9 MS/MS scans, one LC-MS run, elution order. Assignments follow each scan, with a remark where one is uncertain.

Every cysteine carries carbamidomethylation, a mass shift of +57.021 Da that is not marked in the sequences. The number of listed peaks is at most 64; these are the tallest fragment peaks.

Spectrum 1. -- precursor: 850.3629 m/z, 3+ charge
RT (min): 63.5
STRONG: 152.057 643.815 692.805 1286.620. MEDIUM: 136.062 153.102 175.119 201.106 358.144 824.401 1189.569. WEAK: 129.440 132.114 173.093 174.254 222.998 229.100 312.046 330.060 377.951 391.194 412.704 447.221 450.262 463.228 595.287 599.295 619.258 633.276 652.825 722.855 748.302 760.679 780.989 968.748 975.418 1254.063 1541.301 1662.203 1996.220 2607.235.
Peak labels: y1 at 175.119; y3 at 391.194; y5 at 599.295; y7 at 824.401; y7++ at 412.704; y12++ at 692.805; b2 at 173.093; y11-H3PO4 at 1189.569; y11-H3PO4++ at 595.287; y12-H3PO4 at 1286.620; y12-H3PO4++ at 643.815; y14-H3PO4++ at 722.855; internal-PM-CO at 201.106; internal-PM at 229.100; internal-PME at 358.144; internal-PMEFQD at 748.302
Putative peptide: ATPMEFQDSSAPPAQS[Phospho]PQHATDR (prob. 90%)

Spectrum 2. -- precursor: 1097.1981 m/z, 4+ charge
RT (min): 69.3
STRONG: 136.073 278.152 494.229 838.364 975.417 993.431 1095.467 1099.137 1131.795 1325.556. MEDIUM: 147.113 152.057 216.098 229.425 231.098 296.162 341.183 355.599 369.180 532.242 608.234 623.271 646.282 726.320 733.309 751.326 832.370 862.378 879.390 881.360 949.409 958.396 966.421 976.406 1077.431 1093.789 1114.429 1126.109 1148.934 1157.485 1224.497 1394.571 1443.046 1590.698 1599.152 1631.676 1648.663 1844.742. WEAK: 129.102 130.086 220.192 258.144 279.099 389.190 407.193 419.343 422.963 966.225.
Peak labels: y1 at 147.113; y2 at 278.152; y3 at 407.193; y4 at 494.229; y5 at 623.271; y7 at 838.364; y8 at 966.421; y9 at 1095.467; y10 at 1224.497; y11 at 1325.556; y16 at 1844.742; y19++ at 1148.934; y24++ at 1443.046; y28++ at 1648.663; y29+++ at 1131.795; b2 at 216.098; b7 at 751.326; b8 at 879.390; b9 at 993.431; y1-H2O at 129.102; y1-NH3 at 130.086; y3-H2O at 389.190; y8-NH3 at 949.409; y20-H3PO4++ at 1157.485; b4-NH3 at 369.180; b5-NH3 at 532.242; b6-H2O at 646.282; b7-H2O at 733.309; b9-H2O at 975.417; b9-NH3 at 976.406; internal-TE at 231.098; internal-SGL at 258.144; internal-YD at 279.099; internal-PPT at 296.162; immonium Y at 136.073
Putative peptide: QSGLYDSQNPPTVNNCAQDRES[Phospho]PDGSYTEEQSQESEMK (prob. 90%); alternatively QSGLYDSQNPPTVNNCAQDRESPDGS[Phospho]YTEEQSQESEMK (prob. 5%)
The doubt is over which residue is modified.

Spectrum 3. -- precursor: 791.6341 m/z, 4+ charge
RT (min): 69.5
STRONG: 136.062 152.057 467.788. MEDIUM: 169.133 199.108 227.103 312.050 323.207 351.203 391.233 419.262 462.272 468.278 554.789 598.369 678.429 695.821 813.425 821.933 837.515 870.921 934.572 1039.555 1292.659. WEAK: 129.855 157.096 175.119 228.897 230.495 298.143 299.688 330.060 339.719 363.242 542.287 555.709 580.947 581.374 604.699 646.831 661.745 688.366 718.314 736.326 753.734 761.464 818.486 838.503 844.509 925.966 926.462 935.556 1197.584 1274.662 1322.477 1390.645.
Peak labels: y1 at 175.119; y5 at 598.369; y5++ at 299.688; y9 at 1039.555; y12 at 1390.645; y12++ at 695.821; y16++ at 870.921; y16+++ at 580.947; b8 at 736.326; b13 at 1197.584; y10-H3PO4++ at 554.789; y12-H3PO4 at 1292.659; y12-H3PO4++ at 646.831; y16-H3PO4++ at 821.933; b8-H2O at 718.314; internal-PGPV at 351.203; internal-PPPV at 391.233; internal-PPPVA at 462.272
Putative peptide: YGGSVGSQPPPVAPEPGPVPSS[Phospho]PSQEPPTKR (prob. 85%)

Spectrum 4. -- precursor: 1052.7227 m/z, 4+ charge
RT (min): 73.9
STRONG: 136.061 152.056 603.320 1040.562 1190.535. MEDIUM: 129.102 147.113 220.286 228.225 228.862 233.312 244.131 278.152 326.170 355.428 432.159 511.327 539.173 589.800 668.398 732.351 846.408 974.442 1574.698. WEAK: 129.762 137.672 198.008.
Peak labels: y1 at 147.113; y2 at 278.152; y5 at 603.320; y6 at 732.351; y7 at 846.408; y10 at 1190.535; b9 at 1040.562; y1-H2O at 129.102; internal-EVP at 326.170; internal-PIKTEV at 668.398
Putative peptide: DEKPIKTEVPGS[Phospho]PAGTEGNCQEATGPSTVDTQNEPLDMK (prob. 40%); alternatively DEKPIKTEVPGSPAGTEGNCQEATGPS[Phospho]TVDTQNEPLDMK (prob. 5%); alternatively DEKPIKTEVPGSPAGTEGNCQEAT[Phospho]GPSTVDTQNEPLDMK (prob. 5%)
The doubt is over which residue is modified.

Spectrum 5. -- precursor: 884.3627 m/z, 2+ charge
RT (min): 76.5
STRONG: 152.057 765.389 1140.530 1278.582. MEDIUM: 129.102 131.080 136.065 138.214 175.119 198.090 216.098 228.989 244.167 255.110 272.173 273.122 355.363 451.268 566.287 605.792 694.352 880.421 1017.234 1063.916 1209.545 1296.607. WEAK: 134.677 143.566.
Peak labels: y1 at 175.119; y3 at 451.268; y4 at 566.287; y6 at 694.352; y7 at 765.389; y8 at 880.421; y10 at 1140.530; b3 at 273.122; y11-H3PO4 at 1209.545; y12-H3PO4 at 1296.607; b3-H2O at 255.110; a2 at 131.080; internal-TN at 216.098
Putative peptide: GTNTSS[Phospho]PYDAGADYLR (prob. 95%)

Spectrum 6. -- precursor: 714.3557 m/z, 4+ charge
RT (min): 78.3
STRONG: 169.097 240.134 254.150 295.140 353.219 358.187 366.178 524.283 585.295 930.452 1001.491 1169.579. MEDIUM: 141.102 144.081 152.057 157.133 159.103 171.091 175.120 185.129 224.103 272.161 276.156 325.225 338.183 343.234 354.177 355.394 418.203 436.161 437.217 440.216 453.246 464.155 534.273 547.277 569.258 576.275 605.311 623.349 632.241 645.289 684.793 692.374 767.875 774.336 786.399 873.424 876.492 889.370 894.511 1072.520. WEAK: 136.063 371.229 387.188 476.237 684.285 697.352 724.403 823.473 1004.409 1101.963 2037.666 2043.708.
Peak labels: y2 at 276.156; y4 at 476.237; y5 at 547.277; y7++ at 358.187; y8 at 786.399; y9 at 873.424; y9++ at 437.217; y10 at 930.452; y11 at 1001.491; y12 at 1072.520; y13 at 1169.579; y13++ at 585.295; b2 at 185.129; b3 at 272.161; b4 at 371.229; b9 at 724.403; b10 at 823.473; b11 at 894.511; y3-H2O at 387.188; y7-H2O at 697.352; y18-H3PO4++ at 767.875; b3-H2O at 254.150; b4-H2O at 353.219; b11-H2O at 876.492; a2 at 157.133; a4 at 343.234; internal-PA-CO at 141.102; internal-PA at 169.097; internal-AAP at 240.134; internal-PAGGA at 354.177; internal-PAAAE at 440.216; internal-PAGGAV at 453.246; internal-PGS[Phospho]AA at 464.155; internal-PAAAEE at 569.258
Putative peptide: LASVPAGGAVAVSAAPGS[Phospho]AAPAAGSAPAAAEEK (prob. 80%); alternatively LASVPAGGAVAVS[Phospho]AAPGSAAPAAGSAPAAAEEK (prob. 15%)
The doubt is over which residue is modified.

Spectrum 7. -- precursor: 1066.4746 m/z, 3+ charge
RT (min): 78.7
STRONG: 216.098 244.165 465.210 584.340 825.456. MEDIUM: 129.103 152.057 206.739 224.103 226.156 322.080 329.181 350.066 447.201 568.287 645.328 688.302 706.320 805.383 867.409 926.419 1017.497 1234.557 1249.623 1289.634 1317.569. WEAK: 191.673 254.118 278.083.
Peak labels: y2 at 244.165; y6 at 584.340; y9 at 825.456; b2 at 216.098; b3 at 329.181; b6 at 645.328; y1-H2O at 129.103; y2-H2O at 226.156; y13-H3PO4++ at 568.287; y15-H3PO4 at 1289.634; y21-H3PO4++ at 926.419; internal-PGS[Phospho] at 322.080
Putative peptide: TNLTSQSSTTNLPGS[Phospho]PGSPGSPGS[Phospho]PGSPGSVPK (prob. 15%); alternatively TNLTSQSSTTNLPGSPGS[Phospho]PGSPGS[Phospho]PGSPGSVPK (prob. 15%); alternatively TNLTSQSSTTNLPGS[Phospho]PGSPGS[Phospho]PGSPGSPGSVPK (prob. 15%); alternatively TNLTSQSSTTNLPGSPGS[Phospho]PGS[Phospho]PGSPGSPGSVPK (prob. 15%)
The doubt is over which residue is modified.

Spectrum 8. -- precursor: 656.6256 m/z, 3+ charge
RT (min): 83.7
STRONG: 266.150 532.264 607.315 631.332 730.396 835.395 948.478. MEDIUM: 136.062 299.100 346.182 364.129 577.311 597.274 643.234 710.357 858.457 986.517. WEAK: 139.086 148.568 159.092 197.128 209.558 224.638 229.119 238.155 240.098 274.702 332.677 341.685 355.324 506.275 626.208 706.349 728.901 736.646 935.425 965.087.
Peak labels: y3 at 346.182; y4 at 532.264; y5 at 631.332; y6 at 730.396; y7 at 858.457; y8 at 986.517; b3-H3PO4 at 299.100; b6-H3PO4 at 643.234; immonium W at 159.092
Putative peptide: S[Phospho]DNETNLQQQVVWGNR (prob. 80%); alternatively SDNET[Phospho]NLQQQVVWGNR (prob. 15%)
The doubt is over which residue is modified.

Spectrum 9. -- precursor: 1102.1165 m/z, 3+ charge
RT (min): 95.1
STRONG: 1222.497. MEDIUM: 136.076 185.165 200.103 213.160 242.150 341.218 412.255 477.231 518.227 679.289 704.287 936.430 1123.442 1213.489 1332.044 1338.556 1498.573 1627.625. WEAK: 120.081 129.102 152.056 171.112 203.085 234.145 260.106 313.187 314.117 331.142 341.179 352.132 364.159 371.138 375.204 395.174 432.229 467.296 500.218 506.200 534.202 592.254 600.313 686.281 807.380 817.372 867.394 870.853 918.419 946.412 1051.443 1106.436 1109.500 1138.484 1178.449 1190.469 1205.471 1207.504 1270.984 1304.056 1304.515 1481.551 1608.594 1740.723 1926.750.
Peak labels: y2 at 234.145; y4 at 477.231; y5 at 592.254; y6 at 679.289; y7 at 807.380; y8 at 936.430; y9 at 1051.443; y10 at 1138.484; b2 at 213.160; b3 at 341.218; b4 at 412.255; b6 at 600.313; y1-H2O at 129.102; y6-H2O++ at 331.142; y8-H2O at 918.419; y11-H3PO4 at 1207.504; y12-H3PO4 at 1338.556; y13-H3PO4 at 1498.573; y14-H3PO4 at 1627.625; y15-H3PO4 at 1740.723; y15-H3PO4++ at 870.853; y17-H3PO4 at 1926.750; y20-H3PO4++ at 1123.442; y22-H3PO4++ at 1222.497; b23-H2O++ at 1304.515; a2 at 185.165; internal-QA at 200.103; internal-AM at 203.085; internal-LQ at 242.150; internal-AMG at 260.106; internal-LQA at 313.187; internal-MGY at 352.132; internal-PTGFD at 518.227; internal-IECM at 534.202; immonium F at 120.081; immonium Y at 136.076
Putative peptide: VLQAMGYPTGFDADIECMS[Phospho]SDEKSDNESK (prob. 98%)

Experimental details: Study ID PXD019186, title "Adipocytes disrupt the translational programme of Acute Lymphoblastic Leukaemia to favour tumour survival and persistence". The specimen is from Homo sapiens. Experimental condition: strain: Nalm-6; material: leukaemia cells isolated from co-culture; health: acute lymphoblastic leukaemia; medium: RPMI 1640 with 10% FBS; extract: phosphopeptides (TiO2 enrichment). Cleavage enzyme: trypsin. Data acquired on Q Exactive.